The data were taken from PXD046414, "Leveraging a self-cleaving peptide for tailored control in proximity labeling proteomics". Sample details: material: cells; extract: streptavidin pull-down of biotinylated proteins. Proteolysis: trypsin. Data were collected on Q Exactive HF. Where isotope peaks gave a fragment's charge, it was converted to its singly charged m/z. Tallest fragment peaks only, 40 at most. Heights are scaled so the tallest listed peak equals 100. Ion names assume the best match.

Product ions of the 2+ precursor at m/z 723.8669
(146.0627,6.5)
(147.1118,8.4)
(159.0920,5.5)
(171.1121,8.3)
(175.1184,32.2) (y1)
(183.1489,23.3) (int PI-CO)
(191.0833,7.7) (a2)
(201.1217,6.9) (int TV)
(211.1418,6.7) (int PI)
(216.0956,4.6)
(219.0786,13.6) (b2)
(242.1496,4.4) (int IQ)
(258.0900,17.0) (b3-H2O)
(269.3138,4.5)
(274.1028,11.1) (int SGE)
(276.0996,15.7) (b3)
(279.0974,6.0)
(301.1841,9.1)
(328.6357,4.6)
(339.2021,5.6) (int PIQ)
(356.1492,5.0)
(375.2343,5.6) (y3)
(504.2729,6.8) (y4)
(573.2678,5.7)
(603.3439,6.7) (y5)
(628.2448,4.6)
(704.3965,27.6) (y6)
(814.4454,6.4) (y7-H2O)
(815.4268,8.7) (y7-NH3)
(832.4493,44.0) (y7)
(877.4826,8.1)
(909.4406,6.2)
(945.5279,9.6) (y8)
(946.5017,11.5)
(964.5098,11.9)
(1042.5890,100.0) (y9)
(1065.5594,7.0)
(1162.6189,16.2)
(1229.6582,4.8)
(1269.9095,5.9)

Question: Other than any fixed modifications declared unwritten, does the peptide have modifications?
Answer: No modification to report.

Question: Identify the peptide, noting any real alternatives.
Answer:
1. MSGEPIQTVESIR	high, 99%

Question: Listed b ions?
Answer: b2 and b3.

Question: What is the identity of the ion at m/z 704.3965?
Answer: m/z 704.3965 = y6; the last 6 residues (TVESIR), charge 1+.